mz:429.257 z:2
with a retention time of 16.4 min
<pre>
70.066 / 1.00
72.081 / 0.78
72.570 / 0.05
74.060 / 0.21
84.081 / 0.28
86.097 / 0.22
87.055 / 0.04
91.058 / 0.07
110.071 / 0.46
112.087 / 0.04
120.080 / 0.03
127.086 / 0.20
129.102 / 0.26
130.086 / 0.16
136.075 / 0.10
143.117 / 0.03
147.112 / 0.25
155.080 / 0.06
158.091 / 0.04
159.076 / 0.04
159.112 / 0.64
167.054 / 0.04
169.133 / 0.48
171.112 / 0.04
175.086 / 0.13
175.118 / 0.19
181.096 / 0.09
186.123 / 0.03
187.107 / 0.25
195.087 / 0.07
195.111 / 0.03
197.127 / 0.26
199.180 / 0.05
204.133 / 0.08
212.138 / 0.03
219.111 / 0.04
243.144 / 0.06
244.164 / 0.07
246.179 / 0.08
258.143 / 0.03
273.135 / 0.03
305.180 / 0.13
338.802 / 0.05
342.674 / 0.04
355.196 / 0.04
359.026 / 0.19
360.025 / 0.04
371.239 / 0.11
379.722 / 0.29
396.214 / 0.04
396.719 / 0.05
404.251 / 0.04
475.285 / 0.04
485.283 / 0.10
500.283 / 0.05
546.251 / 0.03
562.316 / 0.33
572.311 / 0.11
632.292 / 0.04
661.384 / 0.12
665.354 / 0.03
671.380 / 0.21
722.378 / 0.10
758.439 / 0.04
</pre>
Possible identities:
* VPVSAVTGK (prob. 0.99)
Mods: none
Theoretical neutral mass: 856.5018 Da
Intensity explained: 56%
Backbone bonds with an ion: 8 of 8
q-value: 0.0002
From protein: Sirohydrochlorin cobaltochelatase (cbiX, A0A0K2GAX3)
Observed mass: 856.499 Da
Order not fixed by the main ion series: none
Assignments: 70.066 -> P immonium, 72.081 -> V immonium, 74.060 -> T immonium, 84.081 -> K-NH3 immonium, 129.102 -> y1-H2O, 130.086 -> y1-NH3, 143.117 -> internal AV-CO, 147.112 -> y1, 159.076 -> internal SA, 169.133 -> a2, 171.112 -> internal AV, 186.123 -> y2-H2O, 187.107 -> y2-NH3, 197.127 -> b2, 204.133 -> y2, 258.143 -> internal VSA, 305.180 -> y3, 355.196 -> internal PVSA, 379.722 -> y8^2+, 404.251 -> y4, 475.285 -> y5, 562.316 -> y6, 661.384 -> y7, 758.439 -> y8

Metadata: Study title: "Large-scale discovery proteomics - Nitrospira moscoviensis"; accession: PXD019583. Taxon: Nitrospira moscoviensis. Sample conditions: run type: fraction series; strain: M-1; genome: NZ_CP011801.1; material: cells; medium: NOB mineral salts medium with nitrite; setting: membrane bioreactor, steady state; extract: soluble protein fraction, high pH reversed-phase fractionated; fraction: high pH fraction 3. The digesting enzyme was trypsin. The mass spectrometer used for acquisition was Q Exactive.